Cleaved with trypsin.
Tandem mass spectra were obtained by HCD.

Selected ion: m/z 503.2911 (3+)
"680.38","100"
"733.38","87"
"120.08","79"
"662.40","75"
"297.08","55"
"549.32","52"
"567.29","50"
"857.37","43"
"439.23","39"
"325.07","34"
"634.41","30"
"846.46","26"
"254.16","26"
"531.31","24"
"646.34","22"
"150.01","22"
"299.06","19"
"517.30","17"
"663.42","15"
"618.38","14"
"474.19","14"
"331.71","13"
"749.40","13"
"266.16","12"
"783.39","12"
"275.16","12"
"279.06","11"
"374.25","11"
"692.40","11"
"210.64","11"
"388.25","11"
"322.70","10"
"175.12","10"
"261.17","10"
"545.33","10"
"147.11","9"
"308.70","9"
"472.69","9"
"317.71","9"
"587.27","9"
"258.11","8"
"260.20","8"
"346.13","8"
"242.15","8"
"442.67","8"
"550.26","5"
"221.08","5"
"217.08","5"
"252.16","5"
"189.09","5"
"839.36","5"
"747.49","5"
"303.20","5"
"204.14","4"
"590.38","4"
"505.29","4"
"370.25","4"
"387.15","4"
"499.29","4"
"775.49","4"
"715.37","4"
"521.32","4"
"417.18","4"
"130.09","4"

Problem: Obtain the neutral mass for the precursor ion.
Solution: 1506.851 Da. Working: subtract the proton mass 1.00728 from the m/z, then multiply by 3.

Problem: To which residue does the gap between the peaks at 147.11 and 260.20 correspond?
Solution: The difference is 113.09, which corresponds to leucine or isoleucine (L/I), residue mass 113.08.

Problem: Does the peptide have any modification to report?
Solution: Yes. To report: deamidation on Q9.

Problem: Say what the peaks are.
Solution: 147.11 is y1+ +K, 260.20 is y2+ +I, 517.30 is y4+ +EQ, 646.34 is y5+ +Q[+0.9840], 733.38 is y6+ +S, 846.46 is y7+ +L, 254.16 is b2+ +PR, 549.32 is b5+ +PPT, 275.16 is b5++, 662.40 is b6+ +L, 331.71 is b6++, 775.49 is b7+ +L, 130.09 is y1-NH3+, 370.25 is y3-H2O+, 499.29 is y4-H2O+, 715.37 is y6-H2O+, 531.31 is b5-H2O+, 266.16 is b5-H2O++, 322.70 is b6-H2O++, 521.32 is a5+, 634.41 is a6+, 747.49 is a7+, 346.13 is int. SQ[+0.9840]E, 387.15 is int. Q[+0.9840]EQ, 474.19 is int. SQ[+0.9840]EQ

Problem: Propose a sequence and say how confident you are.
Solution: PRPPTLLSQ[+0.9840]EQIK
Conf.: secure

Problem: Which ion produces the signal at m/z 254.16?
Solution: What appears at m/z 254.16 is b2+, namely the first 2 residues (PR), charge 1+.

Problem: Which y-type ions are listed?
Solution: y1, y2, y4, y5, y6 and y7.